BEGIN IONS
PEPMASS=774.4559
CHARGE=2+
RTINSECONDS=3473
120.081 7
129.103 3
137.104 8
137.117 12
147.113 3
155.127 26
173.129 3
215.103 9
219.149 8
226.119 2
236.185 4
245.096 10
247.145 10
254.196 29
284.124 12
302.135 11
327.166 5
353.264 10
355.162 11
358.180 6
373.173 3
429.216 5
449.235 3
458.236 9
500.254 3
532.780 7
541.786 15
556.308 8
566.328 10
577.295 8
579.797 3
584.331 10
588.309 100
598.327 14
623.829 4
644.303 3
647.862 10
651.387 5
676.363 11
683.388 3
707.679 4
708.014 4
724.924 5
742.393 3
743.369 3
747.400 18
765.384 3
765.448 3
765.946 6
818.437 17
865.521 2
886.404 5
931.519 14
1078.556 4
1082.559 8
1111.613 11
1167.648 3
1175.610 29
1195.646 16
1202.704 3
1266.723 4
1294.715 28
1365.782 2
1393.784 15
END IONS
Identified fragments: 155.127 (y1 +K[+8.0142]) | 254.196 (y2 +V) | 353.264 (y3 +V) | 865.521 (y8) | 1202.704 (y11 +GNR[+10.0083]) | 651.387 (y12++ +V) | 724.924 (y13++ +F) | 247.145 (b2 +VF) | 683.388 (b6) | 1082.559 (b10) | 541.786 (b10++) | 1195.646 (b11 +I) | 598.327 (b11++) | 1294.715 (b12 +V) | 647.862 (b12++) | 1393.784 (b13 +V) | 137.117 (y1-H2O) | 236.185 (y2-H2O) | 500.254 (b5-NH3) | 532.780 (b10-H2O++) | 219.149 (a2) | 1167.648 (a11) | 1266.723 (a12) | 1365.782 (a13) | 765.448 (prec-H2O++) | 765.946 (prec-NH3++) | 120.081 (F immonium)
Call: VFVGNR[+10.0083]PTNSIVVK[+8.0142]
Est. probability: 99%
Precursor mass error: +1.4 ppm
Explained intensity: 41%
Cleavages seen: 8 of 13
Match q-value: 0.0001
Taxon: Drosophila melanogaster
Measured neutral mass: 1546.897 Da
Order not shown by the fragments: G4-R6, P7-S10

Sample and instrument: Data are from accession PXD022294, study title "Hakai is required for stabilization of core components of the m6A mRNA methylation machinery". Sample from Drosophila melanogaster. The sample: strain: S2R+; material: cells; silac mix: Hakai knockdown (heavy) vs lacZ control knockdown (light), forward. Digestion enzyme: trypsin. Fragmentation was carried out by HCD, with Q Exactive Plus as the instrument.